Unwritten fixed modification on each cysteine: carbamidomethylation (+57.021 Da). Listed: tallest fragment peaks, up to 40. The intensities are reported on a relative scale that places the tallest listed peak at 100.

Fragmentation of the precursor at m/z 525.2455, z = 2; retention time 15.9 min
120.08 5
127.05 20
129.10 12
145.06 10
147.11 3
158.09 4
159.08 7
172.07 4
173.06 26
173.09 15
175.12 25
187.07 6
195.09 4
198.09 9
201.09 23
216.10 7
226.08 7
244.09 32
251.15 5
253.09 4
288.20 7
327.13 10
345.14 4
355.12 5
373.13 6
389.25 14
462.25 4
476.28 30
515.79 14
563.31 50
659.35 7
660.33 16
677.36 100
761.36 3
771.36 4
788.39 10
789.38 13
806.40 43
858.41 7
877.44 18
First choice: GDAENSSTLR 0.99
PTMs: none | Intensity explained: 82% | Cleavages seen: 8 of 9 | Protein: Haptoglobin (hp, A0A1Z1ED57) | Location: 298-307
Fragment annotation:
145.06,a2
158.09,y1-NH3
159.08,internal-DA-CO
173.06,b2
173.09,internal-AE-CO
175.12,y1
187.07,internal-DA
201.09,internal-AE
216.10,a3
226.08,b3-H2O
244.09,b3
288.20,y2
345.14,a4
355.12,b4-H2O
373.13,b4
389.25,y3
476.28,y4
563.31,y5
659.35,y6-H2O
660.33,y6-NH3
677.36,y6
788.39,y7-H2O
789.38,y7-NH3
806.40,y7
877.44,y8

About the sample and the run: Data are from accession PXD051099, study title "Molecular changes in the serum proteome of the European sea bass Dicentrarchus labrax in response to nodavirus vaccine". Organism of origin: Dicentrarchus labrax. The sample: material: blood serum. The peptides result from digestion with trypsin. Instrument used: Orbitrap Exploris 480.